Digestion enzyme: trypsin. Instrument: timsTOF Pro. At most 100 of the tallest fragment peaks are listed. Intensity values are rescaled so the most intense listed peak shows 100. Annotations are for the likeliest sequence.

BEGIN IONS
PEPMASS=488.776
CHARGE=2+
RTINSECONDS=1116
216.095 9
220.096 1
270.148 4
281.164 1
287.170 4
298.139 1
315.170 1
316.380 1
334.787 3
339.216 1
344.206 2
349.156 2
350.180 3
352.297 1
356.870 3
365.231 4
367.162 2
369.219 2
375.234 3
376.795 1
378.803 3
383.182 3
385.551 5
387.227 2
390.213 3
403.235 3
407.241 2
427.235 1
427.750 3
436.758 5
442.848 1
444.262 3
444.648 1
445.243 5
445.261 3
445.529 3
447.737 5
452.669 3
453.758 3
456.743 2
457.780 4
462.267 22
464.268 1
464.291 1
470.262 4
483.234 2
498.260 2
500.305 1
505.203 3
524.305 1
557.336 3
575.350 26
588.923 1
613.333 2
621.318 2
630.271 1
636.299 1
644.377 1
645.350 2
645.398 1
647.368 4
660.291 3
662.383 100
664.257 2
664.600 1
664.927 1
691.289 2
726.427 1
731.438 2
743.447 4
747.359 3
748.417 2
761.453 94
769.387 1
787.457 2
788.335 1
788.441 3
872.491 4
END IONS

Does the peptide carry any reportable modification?
No modifications to list.

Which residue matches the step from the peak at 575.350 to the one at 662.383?
Gap 87.033: serine (S), residue mass 87.032.

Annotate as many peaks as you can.
y(3) +LRS (375.234), y(4) +S (462.267), y(5) +L (575.350), y(6) +S (662.383), y(7) +V (761.453), y(8)^2 +Q (445.261), b(2) +SQ (216.095), b(3) +V (315.170), y(4)-H2O (444.262), y(4)-NH3 (445.243), y(5)-H2O (557.336), y(6)-H2O (644.377), y(6)-NH3 (645.350), y(7)-H2O (743.447), y(8)-NH3 (872.491), b(3)-NH3 (298.139), b(5)-NH3 (498.260), a(3) (287.170)

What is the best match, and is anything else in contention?
- SQVSLSLRS	very strong, 99%

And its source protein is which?
VH region (VH, A2P2H1), residues 95 to 103.

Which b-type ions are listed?
b2 and b3.

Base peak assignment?
m/z 662.383 is due to y(6), that is, the last 6 residues (SLSLRS), charge 1+.